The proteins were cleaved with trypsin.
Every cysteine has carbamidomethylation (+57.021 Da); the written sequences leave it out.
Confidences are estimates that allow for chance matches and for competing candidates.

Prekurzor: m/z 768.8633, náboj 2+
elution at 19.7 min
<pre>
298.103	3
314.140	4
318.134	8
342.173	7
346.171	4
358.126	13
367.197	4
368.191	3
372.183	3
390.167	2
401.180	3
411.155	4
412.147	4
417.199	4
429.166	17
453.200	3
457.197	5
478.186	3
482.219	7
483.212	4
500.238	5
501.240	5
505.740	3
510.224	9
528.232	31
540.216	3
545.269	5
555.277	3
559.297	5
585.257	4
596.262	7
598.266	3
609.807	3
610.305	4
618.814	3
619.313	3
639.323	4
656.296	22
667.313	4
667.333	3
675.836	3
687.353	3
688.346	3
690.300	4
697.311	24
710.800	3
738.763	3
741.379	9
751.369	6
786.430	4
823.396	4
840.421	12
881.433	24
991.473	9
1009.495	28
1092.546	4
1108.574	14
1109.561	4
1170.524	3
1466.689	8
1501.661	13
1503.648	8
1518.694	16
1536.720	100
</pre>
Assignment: ADGGQVQLATNDYGK [very strong, 99%]
Chemical formula: C64H101N19O25
Intensity explained: 66%
Bonds covered: 9 of 14
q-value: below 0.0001
What each peak is:
342.173 → int(GGQV)
367.197 → y3
411.155 → b5-18
412.147 → b5-17
429.166 → b5
482.219 → y4
510.224 → b6-18
528.232 → b6
596.262 → y5
609.807 → y11-18(2+)
610.305 → y11-17(2+)
618.814 → y11(2+)
619.313 → y11(2+) isotope
656.296 → b7
667.313 → y13-17(2+)
675.836 → y13(2+)
697.311 → y6
751.369 → b8-18
823.396 → b9-17
840.421 → b9
881.433 → y8
991.473 → y9-18
1009.495 → y9
1108.574 → y10
1170.524 → b12
1536.720 → parent